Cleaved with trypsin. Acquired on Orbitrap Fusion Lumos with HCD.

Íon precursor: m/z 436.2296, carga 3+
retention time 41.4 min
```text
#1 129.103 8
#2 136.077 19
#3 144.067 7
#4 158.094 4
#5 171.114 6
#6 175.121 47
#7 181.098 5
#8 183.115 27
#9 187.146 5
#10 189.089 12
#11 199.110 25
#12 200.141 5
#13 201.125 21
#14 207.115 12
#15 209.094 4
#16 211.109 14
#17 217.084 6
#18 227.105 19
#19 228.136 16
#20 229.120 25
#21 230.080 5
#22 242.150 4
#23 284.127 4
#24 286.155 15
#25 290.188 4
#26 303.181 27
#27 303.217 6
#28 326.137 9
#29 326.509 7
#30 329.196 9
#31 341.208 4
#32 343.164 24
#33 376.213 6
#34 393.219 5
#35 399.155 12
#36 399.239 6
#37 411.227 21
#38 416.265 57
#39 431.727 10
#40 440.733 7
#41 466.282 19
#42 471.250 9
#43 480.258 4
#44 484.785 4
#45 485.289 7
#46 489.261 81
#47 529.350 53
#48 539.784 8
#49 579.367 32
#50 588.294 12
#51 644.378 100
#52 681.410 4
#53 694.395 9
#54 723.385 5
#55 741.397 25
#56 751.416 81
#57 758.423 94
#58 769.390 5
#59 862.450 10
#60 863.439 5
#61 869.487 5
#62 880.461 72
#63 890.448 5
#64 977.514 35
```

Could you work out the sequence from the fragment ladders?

Precursor m/z 436.2296 at 3+ works out to 1305.667 Da neutral mass.

The y-ion series, read from the C-terminus, with a start of 19.018 (water plus a proton):
y1 175.121: +156.103 = R
y2 303.217: +128.096 = K
y3 466.282: +163.065 = Y
y4 579.367: +113.085 = L/I
y5 694.395: +115.028 = D
y6 751.416: +57.021 = G
y7 880.461: +129.045 = E
y8 977.514: +97.053 = P
Last y ion to MH+: 329.16 = a stretch that the mass alone does not identify

The steps fix <gap 329.16>PEGDLYKR, where a mass stands for residues that they leave open. Each L may be isoleucine.

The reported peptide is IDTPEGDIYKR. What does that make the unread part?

329.16 Da is IDT, whose residues add up to 329.159.
The peptide's calculated mass is 1305.656 Da.

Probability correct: 99%
Fragment annotation:
m/z 175.121: y1+
m/z 303.217: y2+
m/z 466.282: y3+
m/z 579.367: y4+
m/z 290.188: y4++
m/z 694.395: y5+
m/z 751.416: y6+
m/z 376.213: y6++
m/z 880.461: y7+
m/z 440.733: y7++
m/z 977.514: y8+
m/z 489.261: y8++
m/z 326.509: y8+++
m/z 539.784: y9++
m/z 229.120: b2+
m/z 158.094: y1-NH3+
m/z 862.450: y7-H2O+
m/z 863.439: y7-NH3+
m/z 431.727: y7-H2O++
m/z 480.258: y8-H2O++
m/z 588.294: y10-H2O++
m/z 211.109: b2-H2O+
m/z 201.125: a2+
m/z 171.114: internal-TP-CO
m/z 181.098: internal-TP-H2O
m/z 189.089: internal-DT-CO
m/z 199.110: internal-TP
m/z 209.094: internal-PE-H2O
m/z 217.084: internal-DT
m/z 227.105: internal-PE
m/z 284.127: internal-PEG
m/z 399.155: internal-PEGD
m/z 136.077: immonium Y
Likely also present: LNDLIQR, 2+, precursor 436.26. Ions: b2+ 228.136, y2+ 303.181, b3+ 343.164, y3+ 416.265, y4+ 529.350, y5+ 644.378, y6+ 758.423